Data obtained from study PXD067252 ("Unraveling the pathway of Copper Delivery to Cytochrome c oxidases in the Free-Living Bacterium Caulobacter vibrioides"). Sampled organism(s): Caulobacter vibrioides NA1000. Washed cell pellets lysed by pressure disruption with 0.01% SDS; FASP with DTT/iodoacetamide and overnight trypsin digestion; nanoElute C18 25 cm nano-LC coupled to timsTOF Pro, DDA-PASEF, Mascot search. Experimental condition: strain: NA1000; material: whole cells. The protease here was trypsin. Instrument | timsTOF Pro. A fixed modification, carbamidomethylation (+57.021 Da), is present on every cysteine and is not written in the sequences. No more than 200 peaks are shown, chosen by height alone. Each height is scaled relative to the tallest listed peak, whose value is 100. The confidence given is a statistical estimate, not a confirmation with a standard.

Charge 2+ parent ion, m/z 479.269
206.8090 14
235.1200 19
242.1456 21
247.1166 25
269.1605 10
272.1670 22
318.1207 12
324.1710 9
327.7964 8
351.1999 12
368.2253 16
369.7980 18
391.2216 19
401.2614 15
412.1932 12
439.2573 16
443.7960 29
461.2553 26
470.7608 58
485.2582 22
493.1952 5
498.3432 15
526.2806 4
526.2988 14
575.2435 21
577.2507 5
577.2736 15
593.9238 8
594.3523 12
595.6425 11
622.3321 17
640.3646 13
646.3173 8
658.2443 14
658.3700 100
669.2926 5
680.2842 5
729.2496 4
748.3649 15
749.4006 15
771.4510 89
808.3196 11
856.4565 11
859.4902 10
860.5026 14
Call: WICLLPR (fairly confident, 95%)
Matched intensity: 37% | Backbone bonds with an ion: 4 of 6 | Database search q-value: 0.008 | Source protein: Alpha-methylacyl-CoA racemase (CCNA_02410, A0A0H3C9Q0) | Location: 244-250 | Observed mass: 956.523 Da | Order not fixed by the main ion series: P6-R7
Matched peaks: 658.3700 y5; 771.4510 y6; 470.7608 p-NH3 2+; 272.1670 y2; 368.2253 y3-NH3; 498.3432 y4